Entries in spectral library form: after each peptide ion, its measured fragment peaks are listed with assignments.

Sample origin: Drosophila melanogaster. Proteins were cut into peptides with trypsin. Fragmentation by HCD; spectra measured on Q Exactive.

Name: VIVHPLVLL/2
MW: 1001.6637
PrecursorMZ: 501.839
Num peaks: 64
101.071 19
102.055 19
110.071 100 H immonium
120.081 83
129.102 58
130.086 17
132.102 82 y1
133.086 11
136.076 30
143.118 11
147.112 23
158.092 11
175.119 44
183.149 9
185.165 41 a2
197.128 21
199.180 22
200.139 17
201.123 13
209.140 10
211.144 20
213.159 22 b2
215.138 36
221.128 21
227.175 13 y2-H2O
233.164 15
235.117 10
237.135 21
240.134 10
243.134 15
245.185 39 y2
249.123 9
258.144 19
261.159 17
276.155 16
305.160 10
310.212 29 int(PLV)
316.218 12
350.218 10 int(IVH)
378.213 10
389.240 15
393.222 12
419.278 12
421.291 31 a4
423.297 12 int(PLVL)
447.271 16 int(IVHP)
449.286 77 b4
464.260 34
485.272 10
522.363 12
536.308 30
546.339 25 b5
556.306 17
593.302 31
601.402 11
631.429 15 a6
649.396 18
659.423 61 b6
669.397 10
706.388 23
730.495 25 a7
758.491 70 b7
762.477 11
871.579 10 b8
How sure: 98%

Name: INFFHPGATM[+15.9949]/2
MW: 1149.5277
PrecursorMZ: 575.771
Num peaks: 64
101.071 12
102.055 19 y1-CH4SO
104.053 7 M immonium
110.072 62 H immonium
120.081 85 F immonium
129.102 50
130.065 8
130.086 26
136.076 100
141.102 8
143.081 8
147.113 32
148.060 7
157.097 7
157.133 9
159.077 7
159.091 50
166.053 32 y1
171.076 10
171.112 8
173.056 8
173.128 14
175.119 23
183.113 24
185.092 12
185.128 8
185.165 8
187.107 8
189.087 9
199.180 12
200.139 13 a2
201.123 30
207.112 8
211.107 15 b2-NH3
215.139 8
219.149 11
226.118 11 int(PGA)
228.134 33 b2
229.118 9
237.136 10
249.159 10
263.139 7
267.098 13 y2
272.175 12
277.154 12
310.177 19
312.155 9
321.706 7
327.166 10 int(PGAT)
348.193 9
362.135 10
428.213 16 y5-CH4SO
432.202 14 int(FFH)
474.200 9 y5-H2O
492.211 50 y5
546.242 10 int(NFFH)
586.327 10
689.374 11
721.404 9
776.342 7 y7
800.463 8
923.402 10 y8
973.451 9 y9-CH4SO
1037.451 9 y9
How sure: 99%

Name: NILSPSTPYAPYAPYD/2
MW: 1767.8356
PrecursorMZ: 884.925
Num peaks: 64
101.071 7
110.072 4
120.081 25
129.102 7
136.076 44 Y immonium
141.102 6 int(AP-CO)
147.112 3
155.118 3
159.091 3
167.081 3 int(SP-H2O)
169.097 8 int(AP)
169.133 3
173.128 3 int(LS-CO)
182.080 3
183.112 4 int(LS-H2O)
183.149 3
185.092 4 int(SP)
199.071 4
200.139 34 a2
201.123 10 int(LS)
216.098 4
219.149 3
228.134 29 b2
233.128 79 int(PY-CO)
250.119 3
261.123 67 int(PY)
268.129 7 int(PST-H2O)
278.150 4
281.148 3
286.139 4 int(PST)
297.108 33 y2
327.130 3
332.160 45 int(PYA)
337.149 3
341.218 16 b3
355.160 3
358.179 5
376.148 3 y3-H2O
394.160 100 y3
403.197 7 int(APYA)
428.251 10 b4
429.208 3
446.201 5
465.197 18 y4
546.254 4 int(PSTPY)
559.286 5
564.279 6
581.270 4
592.274 7 int(PYAPY)
599.281 4
613.330 5
617.292 7 int(PSTPYA)
635.318 8
663.312 15 int(PYAPYA)
686.311 3
689.274 3
695.372 3 b7-H2O
704.323 3
713.386 3 b7
725.311 12 y6
796.353 3 y7
948.454 3
1026.521 4 b10-H2O
1044.533 3 b10
How sure: 99%

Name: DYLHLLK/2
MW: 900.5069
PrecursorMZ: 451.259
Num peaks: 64
110.072 63 H immonium
118.086 10
120.081 100
129.102 42 y1-H2O
130.065 7
130.086 33 y1-NH3
132.077 16
136.076 53 Y immonium
143.118 15
147.113 42 y1
157.133 20
159.092 13
166.061 6
171.113 8
173.128 6
175.087 23
175.119 29
177.102 39
185.128 10
187.144 16
199.181 13
200.102 6
201.123 6
205.098 11
210.149 26
215.139 8
219.134 7
223.155 17
226.082 8
227.175 15
233.092 7
233.165 6
234.123 6
243.109 7
244.165 7
251.103 94 a2
251.149 54
260.197 9 y2
272.173 20
279.097 17 b2
299.171 7
308.103 6
336.228 8
337.212 40
338.182 11
344.171 6
346.223 13
354.238 52
361.198 17
364.234 39 int(LHL)
373.281 15 y3
414.215 6 int(YLH)
422.195 6
433.318 6
474.281 23
496.262 13
501.245 6 a4
510.339 20 y4
529.240 17 b4
623.424 19 y5
642.318 9 b5
659.326 21
660.359 25
861.402 9
How sure: 99%

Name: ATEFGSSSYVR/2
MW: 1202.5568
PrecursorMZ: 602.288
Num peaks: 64
100.076 10
101.071 10
102.055 23 E immonium
110.072 11
120.081 20 F immonium
127.087 6
129.102 47
130.086 19
136.076 10 Y immonium
143.118 13
145.097 19 a2
147.113 49
155.081 31 b2-H2O
157.097 13
157.133 9
159.091 5
171.113 13
173.092 20 b2
175.119 25 y1
185.092 12
185.128 6
185.165 10
199.180 6
201.123 5
203.102 14
213.087 5
213.159 8
226.118 5
231.097 73
240.134 5
242.150 21
242.186 7
244.093 6
245.074 5
245.098 6
246.181 34
249.123 7
259.108 5
260.197 44
284.124 23 b3-H2O
326.169 5
344.181 100
361.207 7
373.281 33
429.271 7
457.266 11
460.279 6
472.281 5
477.750 7
483.262 7
524.285 8 y4
573.362 6
611.316 13 y5
632.266 6
657.287 12
698.345 13 y6
755.367 49 y7
770.371 20
864.532 6
883.457 6
902.436 34 y8
954.495 11
961.512 10
1031.479 14 y9
How sure: 99%